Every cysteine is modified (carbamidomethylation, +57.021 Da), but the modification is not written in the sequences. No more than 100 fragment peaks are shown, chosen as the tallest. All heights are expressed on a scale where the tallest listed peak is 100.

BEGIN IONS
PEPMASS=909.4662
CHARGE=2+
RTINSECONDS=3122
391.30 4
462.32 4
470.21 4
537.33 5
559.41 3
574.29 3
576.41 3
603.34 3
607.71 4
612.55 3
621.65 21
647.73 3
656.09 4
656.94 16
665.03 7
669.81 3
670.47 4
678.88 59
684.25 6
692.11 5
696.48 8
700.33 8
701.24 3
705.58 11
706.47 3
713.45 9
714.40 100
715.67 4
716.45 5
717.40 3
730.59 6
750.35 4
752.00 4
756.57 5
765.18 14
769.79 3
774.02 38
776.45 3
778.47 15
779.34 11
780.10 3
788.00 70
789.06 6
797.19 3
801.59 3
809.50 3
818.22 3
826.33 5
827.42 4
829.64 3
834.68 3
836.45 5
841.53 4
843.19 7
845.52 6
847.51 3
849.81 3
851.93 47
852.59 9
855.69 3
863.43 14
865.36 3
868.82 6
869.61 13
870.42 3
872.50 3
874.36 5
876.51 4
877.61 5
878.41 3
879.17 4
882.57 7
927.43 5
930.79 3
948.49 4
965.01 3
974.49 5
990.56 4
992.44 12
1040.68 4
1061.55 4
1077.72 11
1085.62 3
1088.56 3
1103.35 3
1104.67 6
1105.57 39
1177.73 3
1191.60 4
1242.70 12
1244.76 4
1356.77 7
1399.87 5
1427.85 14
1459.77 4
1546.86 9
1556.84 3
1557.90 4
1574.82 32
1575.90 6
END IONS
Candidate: DRGSSAGFLTLHNAFPK, probability 0.99
Modifications: none
Formula: C81H124N24O24
Calculated monoisotopic mass: 1816.9220 Da
Precursor error: -2.3 ppm
Stretches of unproven order: G3-A6, G7-F8, L9-T10, P16-K17
What each peak is:
b14(2+): 714.40
b15(2+): 788.00
b13(2+): 678.88
y16(2+): 851.93
b11: 1105.57
y15(2+): 774.02
b15: 1574.82
b8: 778.47
y15-H2O(2+): 765.18
a9: 863.43
b14: 1427.85
b12: 1242.70
b10: 992.44
b14-H2O(2+): 705.58
a11: 1077.72
y15: 1546.86
y6: 713.45
y6-NH3: 696.48
b13: 1356.77
b15 13C: 1575.90
b10-H2O: 974.49
b15-NH3: 1557.90
y4: 462.32
y3: 391.30
y9: 1040.68
y11: 1244.76
b6: 574.29
y5: 576.41
y5-NH3: 559.41
y7-NH3: 809.50
b15-H2O: 1556.84
a7: 603.34
b11-NH3: 1088.56

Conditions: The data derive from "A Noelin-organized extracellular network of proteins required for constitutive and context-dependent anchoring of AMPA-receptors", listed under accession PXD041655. The study's record names Mus musculus and Rattus norvegicus. Sample conditions: method: Orbitrap Elite, nanoLC-MS/MS, CID top-10, positive; genotype: wild type; treatment: affinity purification with anti-GluA1-4 antibody mix. Digest: trypsin. The technique used to fragment the peptides was CID. MS2 resolution: low (0.5 m/z tolerance).